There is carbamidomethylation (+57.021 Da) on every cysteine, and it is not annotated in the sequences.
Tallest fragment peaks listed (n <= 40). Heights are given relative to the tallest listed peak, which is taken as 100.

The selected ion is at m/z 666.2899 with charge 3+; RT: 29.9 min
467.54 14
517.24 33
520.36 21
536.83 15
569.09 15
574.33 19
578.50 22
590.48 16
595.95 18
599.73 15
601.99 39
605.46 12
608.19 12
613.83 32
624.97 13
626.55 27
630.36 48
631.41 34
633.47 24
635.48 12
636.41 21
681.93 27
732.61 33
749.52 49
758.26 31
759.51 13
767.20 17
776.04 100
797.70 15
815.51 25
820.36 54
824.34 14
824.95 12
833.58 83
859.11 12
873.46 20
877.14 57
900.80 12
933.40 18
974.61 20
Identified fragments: {"933.40": "y8+", "574.33": "y10++ +TI", "624.97": "y11++ +T", "681.93": "y12++ +N", "732.61": "y13++ +T", "776.04": "y14++ +S", "833.58": "y15++ +D", "877.14": "y16++ +S"}
Top hit: (fo)-ESSDSTNTTIEDEDAKAR
How sure: very low
Neutral mass: 1995.848 Da

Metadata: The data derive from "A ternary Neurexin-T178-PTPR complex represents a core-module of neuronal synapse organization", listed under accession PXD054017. The study's record names Mus musculus and Rattus norvegicus. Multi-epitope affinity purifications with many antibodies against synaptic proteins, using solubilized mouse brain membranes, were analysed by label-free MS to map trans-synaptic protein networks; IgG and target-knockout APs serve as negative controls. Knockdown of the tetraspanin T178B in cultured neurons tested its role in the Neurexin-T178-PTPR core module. The enzyme used for digestion was trypsin. The fragment scans are low resolution (about ±0.5 m/z).